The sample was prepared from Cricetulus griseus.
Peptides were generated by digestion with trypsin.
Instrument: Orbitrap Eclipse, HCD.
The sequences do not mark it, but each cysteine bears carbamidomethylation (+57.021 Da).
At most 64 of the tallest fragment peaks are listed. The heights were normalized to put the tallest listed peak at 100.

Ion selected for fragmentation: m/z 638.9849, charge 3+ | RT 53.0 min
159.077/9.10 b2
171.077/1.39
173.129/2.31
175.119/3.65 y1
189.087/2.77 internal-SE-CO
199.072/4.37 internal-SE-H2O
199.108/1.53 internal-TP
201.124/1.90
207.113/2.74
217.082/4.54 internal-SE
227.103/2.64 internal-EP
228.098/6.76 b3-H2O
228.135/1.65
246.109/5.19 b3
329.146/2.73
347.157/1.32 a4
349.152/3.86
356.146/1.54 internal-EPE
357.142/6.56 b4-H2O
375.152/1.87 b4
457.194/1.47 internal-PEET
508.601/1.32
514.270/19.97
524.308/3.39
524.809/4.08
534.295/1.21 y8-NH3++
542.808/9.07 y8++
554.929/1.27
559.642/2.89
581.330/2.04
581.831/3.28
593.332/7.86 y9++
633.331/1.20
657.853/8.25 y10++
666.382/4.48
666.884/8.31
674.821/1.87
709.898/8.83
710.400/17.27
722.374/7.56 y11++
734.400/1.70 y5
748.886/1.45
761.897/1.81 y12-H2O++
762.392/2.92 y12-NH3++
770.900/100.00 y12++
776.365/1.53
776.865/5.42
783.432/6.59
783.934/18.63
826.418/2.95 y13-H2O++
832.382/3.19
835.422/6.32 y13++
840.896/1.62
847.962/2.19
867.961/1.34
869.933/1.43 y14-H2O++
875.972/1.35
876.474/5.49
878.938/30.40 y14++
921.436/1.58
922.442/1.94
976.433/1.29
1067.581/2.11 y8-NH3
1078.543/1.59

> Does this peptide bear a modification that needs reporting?
No, none.

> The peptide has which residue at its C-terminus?
It is arginine (R).

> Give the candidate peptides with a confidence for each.
SASEPEETPPRPWLYR
ID confidence: secure, 99%

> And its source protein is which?
Acylglycerol kinase, mitochondrial (Agk, G3HGK7), residues 261 to 276.

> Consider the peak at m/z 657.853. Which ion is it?
The peak at m/z 657.853 comes from y10++, that is, the last 10 residues (ETPPRPWLYR), charge 2+.

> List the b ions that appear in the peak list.
b2, b3 and b4.

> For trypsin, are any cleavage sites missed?
No.